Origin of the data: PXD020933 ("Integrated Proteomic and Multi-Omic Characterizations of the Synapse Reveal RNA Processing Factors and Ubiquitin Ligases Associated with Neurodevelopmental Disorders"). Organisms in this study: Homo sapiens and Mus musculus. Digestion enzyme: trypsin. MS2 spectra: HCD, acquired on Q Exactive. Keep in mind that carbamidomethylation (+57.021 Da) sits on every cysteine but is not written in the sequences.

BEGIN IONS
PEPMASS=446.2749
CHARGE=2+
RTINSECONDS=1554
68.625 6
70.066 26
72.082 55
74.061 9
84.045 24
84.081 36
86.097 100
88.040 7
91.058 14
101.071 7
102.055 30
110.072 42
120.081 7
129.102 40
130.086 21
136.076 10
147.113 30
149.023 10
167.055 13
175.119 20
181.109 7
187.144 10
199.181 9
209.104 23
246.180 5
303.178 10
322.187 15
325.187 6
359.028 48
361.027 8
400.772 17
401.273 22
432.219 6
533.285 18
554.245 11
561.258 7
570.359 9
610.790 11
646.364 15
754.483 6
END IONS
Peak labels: imm(L/I) 86.097; imm(V) 72.082; imm(H) 110.072; y1-H2O 129.102; imm(K-NH3) 84.081; y1 147.113; imm(P) 70.066; b2 209.104; y1-NH3 130.086; b5 533.285; b6 646.364; b3 322.187; y5 570.359; a2 181.109; int. IPN 325.187; y7 754.483; y2 246.180
Top candidate: HAIPNLVK - 99%
Modifications: none
Monoisotopic mass: 890.5338 Da
Precursor error: +1.6 ppm
Intensity explained: 59%
Bond coverage: 6 of 7
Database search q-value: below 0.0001
Order not fixed by the main ion series: P4-N5